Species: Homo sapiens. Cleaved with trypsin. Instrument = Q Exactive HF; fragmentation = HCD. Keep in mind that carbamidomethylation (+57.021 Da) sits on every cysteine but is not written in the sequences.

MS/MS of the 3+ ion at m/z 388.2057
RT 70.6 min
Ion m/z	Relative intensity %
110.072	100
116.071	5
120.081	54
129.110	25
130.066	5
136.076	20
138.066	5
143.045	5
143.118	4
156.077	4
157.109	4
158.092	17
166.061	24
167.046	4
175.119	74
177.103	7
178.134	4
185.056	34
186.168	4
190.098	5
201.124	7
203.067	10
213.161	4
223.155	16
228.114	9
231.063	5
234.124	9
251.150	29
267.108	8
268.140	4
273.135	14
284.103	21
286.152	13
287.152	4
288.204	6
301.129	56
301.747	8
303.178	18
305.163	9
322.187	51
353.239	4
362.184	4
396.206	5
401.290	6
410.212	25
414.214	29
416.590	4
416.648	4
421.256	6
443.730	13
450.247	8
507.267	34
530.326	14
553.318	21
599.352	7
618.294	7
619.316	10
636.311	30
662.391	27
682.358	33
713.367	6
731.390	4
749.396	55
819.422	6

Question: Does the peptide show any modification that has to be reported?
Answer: None to report.

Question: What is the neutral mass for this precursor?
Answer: Multiplying (m/z − 1.00728) by 3 gives a neutral mass of 1161.595 Da.

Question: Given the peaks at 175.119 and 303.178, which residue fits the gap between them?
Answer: Between the peaks lies a gap of 128.059, matching glutamine (Q), for which the residue mass is 128.059.

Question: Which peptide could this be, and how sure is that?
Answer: LYHLEGFQR
Confidence: 99%

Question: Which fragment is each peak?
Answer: 175.119: y1, 303.178: y2, 450.247: y3, 507.267: y4, 636.311: y5, 749.396: y6, 443.730: y7(2+), 414.214: b3, 713.367: b6, 157.109: y1-H2O, 158.092: y1-NH3, 286.152: y2-NH3, 618.294: y5-H2O, 731.390: y6-H2O, 396.206: b3-H2O, 223.155: int HL-CO, 251.150: int HL, 273.135: int YH-CO, 301.129: int YH, 110.072: immonium H, 120.081: immonium F, 136.076: immonium Y

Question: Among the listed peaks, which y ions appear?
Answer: y1, y2, y3, y4, y5, y6 and y7.

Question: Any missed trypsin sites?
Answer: The peptide contains none.

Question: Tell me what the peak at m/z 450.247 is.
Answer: Ion: y3. m/z: 450.247. Corresponds to the last 3 residues (FQR), charge 1+.

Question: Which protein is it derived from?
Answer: PH and SEC7 domain-containing protein 2 (PSD2, Q9BQI7), residues 321 to 329.